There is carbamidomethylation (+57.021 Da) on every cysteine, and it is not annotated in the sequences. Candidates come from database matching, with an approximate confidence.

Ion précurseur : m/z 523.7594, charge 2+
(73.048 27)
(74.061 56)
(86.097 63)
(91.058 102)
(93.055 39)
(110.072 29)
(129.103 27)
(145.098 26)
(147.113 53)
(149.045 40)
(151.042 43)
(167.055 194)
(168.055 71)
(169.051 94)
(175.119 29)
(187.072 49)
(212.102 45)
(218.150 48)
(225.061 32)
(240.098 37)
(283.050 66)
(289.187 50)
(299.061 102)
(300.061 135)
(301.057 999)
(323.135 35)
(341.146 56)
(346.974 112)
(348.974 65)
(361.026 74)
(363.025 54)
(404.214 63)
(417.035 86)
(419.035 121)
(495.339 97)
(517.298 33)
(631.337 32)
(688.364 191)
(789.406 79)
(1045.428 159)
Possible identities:
- EGATGNIDAAK	very high
Modified residues: none
Calculated monoisotopic mass: 1045.5040 Da
Precursor mass error: +0.2 ppm
Cleavages seen: 9 of 10
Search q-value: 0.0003
Protein: Large ribosomal subunit protein uL18 (rplR, Q9HWF1)
Species: Pseudomonas aeruginosa
Order not shown by the fragments: E1-G2
Peak assignments: T immonium (74.061) | L/I immonium (86.097) | y1-H2O (129.103) | y1 (147.113) | b2 (187.072) | y2 (218.150) | b3-H2O (240.098) | y3 (289.187) | b4-H2O (341.146) | y4 (404.214) | y5 (517.298) | y6 (631.337) | y7 (688.364) | y8 (789.406)

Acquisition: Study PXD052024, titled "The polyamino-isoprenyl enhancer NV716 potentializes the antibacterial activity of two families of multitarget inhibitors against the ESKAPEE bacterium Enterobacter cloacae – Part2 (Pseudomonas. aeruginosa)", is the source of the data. This one is from Pseudomonas aeruginosa BWHPSA046. The sample: strain: PAO1; material: total cell lysate; extract: streptavidin enrichment of desthiobiotin-clicked proteins. The digest was prepared with trypsin. Acquisition was done on Q Exactive Plus. The peak lists were processed by MaxQuant, which moves fragments of known charge to their 1+ m/z.